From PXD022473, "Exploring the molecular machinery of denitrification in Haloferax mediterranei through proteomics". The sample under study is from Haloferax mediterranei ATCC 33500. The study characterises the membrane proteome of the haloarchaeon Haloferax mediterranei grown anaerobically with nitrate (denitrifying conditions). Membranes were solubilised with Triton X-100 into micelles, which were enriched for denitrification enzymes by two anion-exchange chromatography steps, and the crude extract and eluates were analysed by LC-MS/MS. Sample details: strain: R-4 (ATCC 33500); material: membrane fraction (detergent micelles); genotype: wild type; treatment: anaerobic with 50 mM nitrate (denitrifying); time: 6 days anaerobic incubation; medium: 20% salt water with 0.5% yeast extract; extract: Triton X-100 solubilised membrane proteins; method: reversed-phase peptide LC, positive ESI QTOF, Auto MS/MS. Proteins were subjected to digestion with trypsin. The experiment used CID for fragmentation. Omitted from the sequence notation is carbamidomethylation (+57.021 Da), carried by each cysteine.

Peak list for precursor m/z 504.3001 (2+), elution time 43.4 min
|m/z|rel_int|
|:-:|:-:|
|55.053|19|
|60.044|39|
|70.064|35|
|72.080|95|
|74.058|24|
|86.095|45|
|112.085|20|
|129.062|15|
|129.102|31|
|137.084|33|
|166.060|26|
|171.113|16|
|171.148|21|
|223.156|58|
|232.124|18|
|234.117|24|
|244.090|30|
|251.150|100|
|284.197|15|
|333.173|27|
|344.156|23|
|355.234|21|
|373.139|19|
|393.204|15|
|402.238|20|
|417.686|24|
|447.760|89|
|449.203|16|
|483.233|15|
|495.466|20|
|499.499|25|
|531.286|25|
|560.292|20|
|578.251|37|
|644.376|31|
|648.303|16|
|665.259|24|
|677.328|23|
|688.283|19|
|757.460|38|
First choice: LHILEVQR (prob. 0.90)
PTMs: none
Elemental formula: C45H78N14O12
Bond coverage: 4 of 7
From protein: 1,4-dihydroxy-2-naphthoyl-CoA synthase (menB, I3R4S7)
Peaks accounted for: 531.286 is y4, 644.376 is y5 +L, 757.460 is y6 +I, 447.760 is y7++ +H, 251.150 is b2 +LH, 223.156 is a2, 72.080 is V immonium, 86.095 is L/I immonium, 112.085 is R-NH3 immonium